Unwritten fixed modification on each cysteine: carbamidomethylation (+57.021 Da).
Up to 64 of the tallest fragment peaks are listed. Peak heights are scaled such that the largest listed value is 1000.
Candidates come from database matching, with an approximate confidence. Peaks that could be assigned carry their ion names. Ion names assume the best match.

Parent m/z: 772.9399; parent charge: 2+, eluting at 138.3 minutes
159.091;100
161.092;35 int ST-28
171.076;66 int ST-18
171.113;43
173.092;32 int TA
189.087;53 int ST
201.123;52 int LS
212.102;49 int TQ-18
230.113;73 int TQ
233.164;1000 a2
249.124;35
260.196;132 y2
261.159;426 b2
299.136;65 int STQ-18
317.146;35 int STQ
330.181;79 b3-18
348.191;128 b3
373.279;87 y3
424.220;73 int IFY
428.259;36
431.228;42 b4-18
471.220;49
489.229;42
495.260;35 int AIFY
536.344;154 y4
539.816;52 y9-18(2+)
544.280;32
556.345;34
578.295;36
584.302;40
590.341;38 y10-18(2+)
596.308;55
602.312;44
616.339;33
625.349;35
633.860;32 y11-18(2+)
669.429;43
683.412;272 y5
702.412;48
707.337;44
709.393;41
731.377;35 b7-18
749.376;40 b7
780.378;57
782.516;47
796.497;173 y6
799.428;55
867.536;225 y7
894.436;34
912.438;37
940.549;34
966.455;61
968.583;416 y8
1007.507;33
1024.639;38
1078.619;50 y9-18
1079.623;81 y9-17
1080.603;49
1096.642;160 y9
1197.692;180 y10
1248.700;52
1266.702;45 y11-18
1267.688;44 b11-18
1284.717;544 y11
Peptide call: FLSTQTAIFYLLK
P(correct): 99%
Competing matches: none close
Modifications: none; Chemical formula: C76H117N15O19; Calculated monoisotopic mass: 1543.8650 Da; Share of listed intensity explained: 80%; Protein: CinA C-terminal domain-containing protein (aq_1996, O67801); Protein positions: 213-225; Species: Aquifex aeolicus; Precursor neutral mass: 1543.865 Da; Residues whose order the peaks leave open: F1-L2, L12-K13

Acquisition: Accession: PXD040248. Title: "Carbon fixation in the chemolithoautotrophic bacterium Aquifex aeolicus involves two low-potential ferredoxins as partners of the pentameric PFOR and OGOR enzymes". The sample was sourced from Aquifex aeolicus. Sample details: strain: VF5; material: cells; medium: SME mineral medium with H2/CO2 and thiosulfate; time: late exponential phase; extract: soluble fraction. Protein cleavage by trypsin. MS2 spectra: HCD, acquired on Q Exactive.